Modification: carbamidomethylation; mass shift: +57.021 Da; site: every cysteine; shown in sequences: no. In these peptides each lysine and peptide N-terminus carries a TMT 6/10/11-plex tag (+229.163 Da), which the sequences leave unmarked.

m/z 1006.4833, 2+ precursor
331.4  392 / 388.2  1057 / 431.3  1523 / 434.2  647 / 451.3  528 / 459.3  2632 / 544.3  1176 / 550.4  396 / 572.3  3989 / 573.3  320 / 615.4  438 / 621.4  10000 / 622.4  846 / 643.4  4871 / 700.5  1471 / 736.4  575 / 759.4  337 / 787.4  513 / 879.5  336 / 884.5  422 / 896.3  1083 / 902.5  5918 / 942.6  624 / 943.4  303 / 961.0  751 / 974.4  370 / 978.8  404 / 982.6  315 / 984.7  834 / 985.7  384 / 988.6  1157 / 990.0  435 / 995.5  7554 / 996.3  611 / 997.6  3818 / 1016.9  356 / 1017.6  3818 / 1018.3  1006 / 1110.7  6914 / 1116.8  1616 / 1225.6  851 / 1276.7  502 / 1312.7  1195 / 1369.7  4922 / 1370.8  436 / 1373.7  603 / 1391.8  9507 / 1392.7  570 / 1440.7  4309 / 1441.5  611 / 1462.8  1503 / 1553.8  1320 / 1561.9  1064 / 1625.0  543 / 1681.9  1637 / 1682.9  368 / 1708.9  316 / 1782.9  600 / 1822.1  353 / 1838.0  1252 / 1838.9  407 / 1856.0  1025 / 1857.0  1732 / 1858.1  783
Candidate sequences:
#1 TGALAGSDDVCDAVFER (confident)
Modifications: only the fixed ones
Monoisotopic mass: 2010.9520 Da
Error: +0.0 ppm
Matched intensity: 88%
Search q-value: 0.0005
Taxon: Paratrimastix pyriformis
Neutral mass: 2010.952 Da
Interpreted peaks: 451.3 = y3, 550.4 = y4, 621.4 = y5, 736.4 = y6, 896.3 = y7, 995.5 = y8, 1110.7 = y9, 1225.6 = y10, 1312.7 = y11, 1369.7 = y12, 1440.7 = y13, 1553.8 = y14, 1681.9 = y16, 331.4 = b1, 388.2 = b2, 459.3 = b3, 572.3 = b4, 643.4 = b5, 700.5 = b6, 787.4 = b7, 902.5 = b8, 1017.6 = b9, 1116.8 = b10, 1276.7 = b11, 1391.8 = b12, 1462.8 = b13, 1561.9 = b14, 1708.9 = b15, 1838.0 = b16, 434.2 = y3-NH3, 879.5 = y7-NH3, 884.5 = b8-H2O, 1373.7 = b12-H2O, 431.3 = a3, 615.4 = a5, 759.4 = a7, 997.6 = precursor-H2O^2+, 573.3 = b4 iso1, 622.4 = y5 iso1, 996.3 = y8 iso1, 1370.8 = y12 iso1, 1392.7 = b12 iso1, 1441.5 = y13 iso1, 1682.9 = y16 iso1, 1838.9 = b16 iso1

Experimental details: This one is from Paratrimastix pyriformis. Experimental condition: material: cells; tmt channels: differential centrifugation subcellular fractions (LOPIT). Proteins were digested with trypsin. For these measurements the instrument was Orbitrap Fusion and fragmentation was done by CID. MS2 resolution: low (0.5 m/z tolerance).